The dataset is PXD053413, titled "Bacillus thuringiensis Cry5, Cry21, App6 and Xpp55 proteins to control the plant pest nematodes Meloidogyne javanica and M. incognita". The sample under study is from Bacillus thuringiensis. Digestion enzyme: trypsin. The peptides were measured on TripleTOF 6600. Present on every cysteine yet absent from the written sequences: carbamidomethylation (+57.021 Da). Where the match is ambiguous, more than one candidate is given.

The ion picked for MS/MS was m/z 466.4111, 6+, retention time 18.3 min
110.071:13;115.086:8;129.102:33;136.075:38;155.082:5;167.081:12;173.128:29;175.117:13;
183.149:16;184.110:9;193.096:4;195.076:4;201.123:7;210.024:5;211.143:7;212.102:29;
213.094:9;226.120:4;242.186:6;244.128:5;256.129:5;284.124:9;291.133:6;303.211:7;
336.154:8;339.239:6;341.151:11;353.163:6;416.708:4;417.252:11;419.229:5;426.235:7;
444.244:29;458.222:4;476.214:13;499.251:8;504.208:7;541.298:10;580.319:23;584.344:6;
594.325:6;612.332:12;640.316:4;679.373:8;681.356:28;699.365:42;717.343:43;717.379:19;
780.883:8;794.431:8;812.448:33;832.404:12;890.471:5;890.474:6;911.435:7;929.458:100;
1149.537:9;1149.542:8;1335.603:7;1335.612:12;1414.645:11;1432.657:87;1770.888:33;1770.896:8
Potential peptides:
* SLKDPASIPNPLKPGEGYPDHYNKR	almost certain
Precursor error: -0.6 ppm
Explained intensity: 74%
Bond coverage: 18 of 24
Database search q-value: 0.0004
Observed mass: 2792.423 Da
Residues whose order the peaks leave open: S1-L2, K3-D4, P9-N10, P11-L12, G15-E16, G17-Y18
Labelled peaks: 110.071 (imm H), 136.075 (imm Y), 155.082 (int(PG)), 173.128 (a2), 175.117 (y1), 183.149 (int(IP-CO)), 184.110 (int(PN-CO)), 201.123 (b2), 211.143 (int(IP)), 212.102 (int(PN)), 242.186 (int(LK)), 244.128 (int(KD)), 256.129 (int(PAS)), 284.124 (int(DPA)), 303.211 (y2), 339.239 (int(PLK)), 416.708 (y6^2+), 417.252 (y3), 426.235 (b4-H2O), 444.244 (b4), 504.208 (int(PGEGY)), 541.298 (b5), 580.319 (y4), 594.325 (b6-H2O), 612.332 (b6), 681.356 (b7-H2O), 699.365 (b7), 717.379 (y5), 780.883 (y13^2+), 794.431 (b8-H2O), 812.448 (b8), 832.404 (y6), 929.458 (y7), 1149.542 (y9), 1335.612 (y11), 1414.645 (y12-H2O), 1432.657 (y12), 1770.888 (y15)